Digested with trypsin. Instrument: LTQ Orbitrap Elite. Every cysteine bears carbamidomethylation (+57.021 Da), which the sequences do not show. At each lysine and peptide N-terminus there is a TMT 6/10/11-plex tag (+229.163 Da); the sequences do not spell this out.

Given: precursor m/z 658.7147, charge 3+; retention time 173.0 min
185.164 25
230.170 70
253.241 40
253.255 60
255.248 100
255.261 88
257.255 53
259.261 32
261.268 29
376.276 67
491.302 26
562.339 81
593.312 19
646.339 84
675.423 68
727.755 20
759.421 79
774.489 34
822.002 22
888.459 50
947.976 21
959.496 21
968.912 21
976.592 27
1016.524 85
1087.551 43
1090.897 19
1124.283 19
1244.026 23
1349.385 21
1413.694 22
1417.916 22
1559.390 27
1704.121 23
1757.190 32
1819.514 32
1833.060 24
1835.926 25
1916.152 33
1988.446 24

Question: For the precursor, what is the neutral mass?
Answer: 1973.122 Da, found by subtracting 1.00728 from the m/z and multiplying the difference by 3.

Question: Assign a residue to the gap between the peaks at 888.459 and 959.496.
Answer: Difference 71.037, in line with alanine (A) (residue mass 71.037).

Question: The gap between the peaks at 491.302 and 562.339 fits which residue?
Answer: Spacing 71.037 -> alanine (A), residue mass 71.037.

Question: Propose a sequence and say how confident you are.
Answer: EWTLEAGALVLADK
Est. probability: 0.99

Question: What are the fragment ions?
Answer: cleaved tag at 230.170; y1 at 376.276; y2 at 491.302; y3 at 562.339; b3 at 646.339; y4 at 675.423; b4 at 759.421; y5 at 774.489; b5 at 888.459; b6 at 959.496; b7 at 1016.524; b8 at 1087.551

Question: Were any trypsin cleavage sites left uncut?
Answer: No missed cleavages.

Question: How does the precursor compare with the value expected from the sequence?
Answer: Using the theoretical m/z of 658.7153, one obtains an error of -0.8 ppm.